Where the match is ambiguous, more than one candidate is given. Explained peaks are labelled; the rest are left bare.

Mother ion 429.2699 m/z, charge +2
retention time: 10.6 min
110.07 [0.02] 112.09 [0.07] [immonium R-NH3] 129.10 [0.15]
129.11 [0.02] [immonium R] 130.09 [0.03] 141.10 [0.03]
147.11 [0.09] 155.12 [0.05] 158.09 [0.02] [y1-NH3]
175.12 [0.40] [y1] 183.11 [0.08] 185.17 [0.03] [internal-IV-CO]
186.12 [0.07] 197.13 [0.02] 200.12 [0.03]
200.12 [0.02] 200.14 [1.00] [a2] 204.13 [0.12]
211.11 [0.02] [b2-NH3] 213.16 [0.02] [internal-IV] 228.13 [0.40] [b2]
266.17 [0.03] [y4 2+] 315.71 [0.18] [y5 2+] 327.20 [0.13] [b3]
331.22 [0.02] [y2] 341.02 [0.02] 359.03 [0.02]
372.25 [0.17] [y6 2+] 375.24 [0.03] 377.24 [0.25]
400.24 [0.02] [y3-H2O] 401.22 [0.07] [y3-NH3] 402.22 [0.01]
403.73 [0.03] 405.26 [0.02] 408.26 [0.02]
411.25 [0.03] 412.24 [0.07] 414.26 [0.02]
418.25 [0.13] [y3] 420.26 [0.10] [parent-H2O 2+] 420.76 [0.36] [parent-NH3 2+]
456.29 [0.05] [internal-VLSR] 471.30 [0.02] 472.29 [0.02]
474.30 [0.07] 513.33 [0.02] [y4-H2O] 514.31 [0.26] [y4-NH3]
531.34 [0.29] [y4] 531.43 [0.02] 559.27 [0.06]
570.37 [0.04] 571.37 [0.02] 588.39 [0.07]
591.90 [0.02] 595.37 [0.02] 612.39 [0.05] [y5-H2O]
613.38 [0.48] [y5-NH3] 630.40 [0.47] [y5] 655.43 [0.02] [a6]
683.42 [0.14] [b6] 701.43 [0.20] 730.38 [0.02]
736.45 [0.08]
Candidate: NIVLSRR
Probability correct: 99%
Other candidates: none
PTMs: none; Monoisotopic mass: 856.5243 Da; Error: +1.1 ppm; Matched intensity: 73%; Backbone bonds with an ion: 6 of 6; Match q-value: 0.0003; Species: Akkermansia muciniphila; Neutral mass: 856.525 Da; Residues whose order the peaks leave open: none

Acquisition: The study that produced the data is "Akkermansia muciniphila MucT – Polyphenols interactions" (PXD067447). The sample material stems from Akkermansia muciniphila ATCC BAA-835. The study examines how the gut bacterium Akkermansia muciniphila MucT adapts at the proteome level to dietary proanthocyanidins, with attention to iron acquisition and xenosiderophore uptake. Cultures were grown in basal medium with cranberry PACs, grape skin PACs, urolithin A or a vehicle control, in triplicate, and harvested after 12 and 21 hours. Experimental condition: strain: MucT (ATCC BAA-835); material: cells; medium: basal medium; treatment: vehicle control; time: 12 h. The digestion used trypsin. These are HCD spectra acquired on Orbitrap Exploris 480.